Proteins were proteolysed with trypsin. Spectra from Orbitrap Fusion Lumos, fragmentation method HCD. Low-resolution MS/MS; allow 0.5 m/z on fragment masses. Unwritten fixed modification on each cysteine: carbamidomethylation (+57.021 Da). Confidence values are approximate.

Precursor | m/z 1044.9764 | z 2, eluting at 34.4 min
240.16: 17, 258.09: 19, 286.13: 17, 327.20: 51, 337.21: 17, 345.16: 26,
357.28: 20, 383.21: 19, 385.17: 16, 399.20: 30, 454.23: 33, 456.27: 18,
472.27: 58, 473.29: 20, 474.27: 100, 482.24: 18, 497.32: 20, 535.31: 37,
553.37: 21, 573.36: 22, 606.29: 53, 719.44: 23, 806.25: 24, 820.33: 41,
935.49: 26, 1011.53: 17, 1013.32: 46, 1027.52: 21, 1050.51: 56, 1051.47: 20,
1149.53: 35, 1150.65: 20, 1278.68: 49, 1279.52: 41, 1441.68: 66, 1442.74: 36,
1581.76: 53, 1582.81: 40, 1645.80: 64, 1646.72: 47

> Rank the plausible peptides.
VSASVGM[Oxidation]YEVDDTIAGEMAK
Est. probability: 99%
Close rivals: none

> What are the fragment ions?
535.31: y5 | 606.29: y6 | 719.44: y7 | 820.33: y8 | 935.49: y9 | 1050.51: y10 | 1149.53: y11 | 1278.68: y12 | 1441.68: y13 | 1645.80: y15 | 258.09: b3 | 345.16: b4 | 240.16: b3-H2O | 327.20: b4-H2O | 1011.53: a10 | 1051.47: y10 isotope | 1150.65: y11 isotope | 1279.52: y12 isotope | 1442.74: y13 isotope | 1646.72: y15 isotope

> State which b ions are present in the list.
b3 and b4.